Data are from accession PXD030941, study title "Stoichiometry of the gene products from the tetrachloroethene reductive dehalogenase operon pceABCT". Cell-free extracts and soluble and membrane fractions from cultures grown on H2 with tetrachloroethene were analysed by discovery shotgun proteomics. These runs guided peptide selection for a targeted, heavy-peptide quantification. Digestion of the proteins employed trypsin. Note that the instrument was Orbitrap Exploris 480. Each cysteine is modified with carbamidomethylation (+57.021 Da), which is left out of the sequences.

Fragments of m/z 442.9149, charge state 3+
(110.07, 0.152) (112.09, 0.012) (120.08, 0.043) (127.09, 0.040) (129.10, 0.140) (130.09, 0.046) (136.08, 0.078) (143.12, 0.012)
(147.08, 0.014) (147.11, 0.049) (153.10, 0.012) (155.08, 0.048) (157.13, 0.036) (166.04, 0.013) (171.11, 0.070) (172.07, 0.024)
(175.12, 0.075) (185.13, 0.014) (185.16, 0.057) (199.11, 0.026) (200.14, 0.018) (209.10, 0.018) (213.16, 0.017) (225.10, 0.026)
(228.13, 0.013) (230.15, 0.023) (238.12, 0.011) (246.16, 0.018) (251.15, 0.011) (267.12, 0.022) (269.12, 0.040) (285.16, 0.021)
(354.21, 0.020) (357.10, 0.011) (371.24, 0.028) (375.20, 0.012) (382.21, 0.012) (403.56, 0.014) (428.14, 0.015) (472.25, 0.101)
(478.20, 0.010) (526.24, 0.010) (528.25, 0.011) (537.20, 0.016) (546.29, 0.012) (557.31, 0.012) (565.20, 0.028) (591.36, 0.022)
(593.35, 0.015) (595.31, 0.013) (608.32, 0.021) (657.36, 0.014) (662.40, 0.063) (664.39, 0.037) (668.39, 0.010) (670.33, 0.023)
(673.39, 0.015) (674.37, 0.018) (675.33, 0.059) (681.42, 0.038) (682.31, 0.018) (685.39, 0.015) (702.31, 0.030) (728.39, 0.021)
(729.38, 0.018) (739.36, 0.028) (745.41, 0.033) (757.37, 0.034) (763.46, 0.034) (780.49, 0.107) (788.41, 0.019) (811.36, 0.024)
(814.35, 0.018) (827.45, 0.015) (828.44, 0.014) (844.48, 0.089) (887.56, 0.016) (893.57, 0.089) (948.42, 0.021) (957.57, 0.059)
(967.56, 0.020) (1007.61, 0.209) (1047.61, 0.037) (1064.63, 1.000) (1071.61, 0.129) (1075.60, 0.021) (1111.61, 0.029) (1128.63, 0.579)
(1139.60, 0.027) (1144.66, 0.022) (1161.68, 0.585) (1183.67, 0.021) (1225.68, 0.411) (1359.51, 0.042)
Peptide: TPGNIVAVRPM(+15.99)R
Confidence in the match: very strong, 99%
Close rivals: none
PTMs: oxidation on M11; Intensity explained: 64%; Bonds covered: 8 of 11; Precursor neutral mass: 1325.723 Da; Residues the ladder does not order: V8-M11
Marked peaks: 112.09 (R-NH3 immonium) | 171.11 (a2) | 175.12 (y1) | 199.11 (b2) | 228.13 (a3) | 238.12 (b3-H2O) | 269.12 (int. PGN) | 285.16 (int. GNI) | 382.21 (int. PGNI) | 674.37 (y5) | 681.42 (y6-CH4SO) | 728.39 (y6-NH3) | 745.41 (y6) | 780.49 (y7-CH4SO) | 827.45 (y7-NH3) | 844.48 (y7) | 893.57 (y8-CH4SO) | 957.57 (y8) | 1007.61 (y9-CH4SO) | 1064.63 (y10-CH4SO) | 1071.61 (y9) | 1128.63 (y10) | 1161.68 (y11-CH4SO) | 1225.68 (y11)